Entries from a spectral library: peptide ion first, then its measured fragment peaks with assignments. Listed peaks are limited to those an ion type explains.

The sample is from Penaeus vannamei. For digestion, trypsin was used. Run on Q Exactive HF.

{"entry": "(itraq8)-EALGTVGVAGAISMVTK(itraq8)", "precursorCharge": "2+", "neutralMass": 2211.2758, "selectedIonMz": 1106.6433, "peakList": [[434.2524,100.0,"b1"],[451.3150,61.2,"y1"],[505.2885,88.1,"b2"],[552.3683,37.9,"y2"],[590.3815,17.6,"a3"],[618.3741,63.4,"b3"],[651.4329,20.5,"y3"],[675.3916,25.4,"b4"],[758.4377,21.6,"b5-H2O"],[776.4382,27.4,"b5"],[857.5009,23.6,"b6-H2O"],[869.5047,29.8,"y5"],[875.5199,23.6,"b6"],[932.5239,36.6,"b7"],[1031.6003,38.1,"b8"],[1102.6488,18.5,"b9"],[1110.6588,11.7,"y8"],[1230.7052,15.9,"b11"],[1337.7778,20.5,"y11"]]}
Probability correct: 99%